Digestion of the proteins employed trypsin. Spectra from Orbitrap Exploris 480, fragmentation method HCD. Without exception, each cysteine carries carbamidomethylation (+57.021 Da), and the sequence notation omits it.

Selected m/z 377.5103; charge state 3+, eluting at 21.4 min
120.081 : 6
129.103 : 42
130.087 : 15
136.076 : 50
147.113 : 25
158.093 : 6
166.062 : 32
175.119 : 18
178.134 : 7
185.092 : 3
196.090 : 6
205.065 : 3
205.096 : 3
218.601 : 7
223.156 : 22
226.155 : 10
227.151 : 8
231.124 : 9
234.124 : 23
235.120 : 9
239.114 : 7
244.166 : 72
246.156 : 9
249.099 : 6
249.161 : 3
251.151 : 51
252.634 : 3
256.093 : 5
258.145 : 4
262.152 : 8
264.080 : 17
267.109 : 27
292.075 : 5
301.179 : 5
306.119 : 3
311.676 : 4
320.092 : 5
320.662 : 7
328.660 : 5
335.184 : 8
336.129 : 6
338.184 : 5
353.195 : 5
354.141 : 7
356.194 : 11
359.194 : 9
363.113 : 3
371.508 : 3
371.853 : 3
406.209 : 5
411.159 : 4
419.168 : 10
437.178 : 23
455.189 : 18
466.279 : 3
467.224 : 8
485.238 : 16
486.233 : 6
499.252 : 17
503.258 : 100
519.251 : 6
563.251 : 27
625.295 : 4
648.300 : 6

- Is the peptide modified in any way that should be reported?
  Yes; oxidation on M7.

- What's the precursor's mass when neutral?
  Subtract 1.00728 from the m/z and multiply the result by 3: 1129.509 Da.

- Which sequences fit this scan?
  HESTLGM(ox)DPK - 99%

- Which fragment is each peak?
  129.10 -> y1-H2O+; 130.09 -> y1-NH3+; 147.11 -> y1+; 226.16 -> y2-H2O+; 239.11 -> a2+; 244.17 -> y2+; 249.10 -> b2-H2O+; 267.11 -> b2+; 320.09 -> internal-GM(ox)D; 336.13 -> b3-H2O+; 354.14 -> b3+; 359.19 -> y3+; 371.51 -> precursor-H2O+++; 437.18 -> b4-H2O+; 455.19 -> b4+; 499.25 -> y5-CH4SO+; 563.25 -> y5+; 625.30 -> b6+

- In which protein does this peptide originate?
  60S ribosomal protein L29 (RpL29, Q5UAQ9), residues 29 to 38.

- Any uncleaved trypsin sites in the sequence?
  Zero missed sites.

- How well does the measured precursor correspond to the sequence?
  +1.5 ppm, based on a calculated m/z of 377.5097.

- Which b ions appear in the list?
  b2, b3, b4 and b6.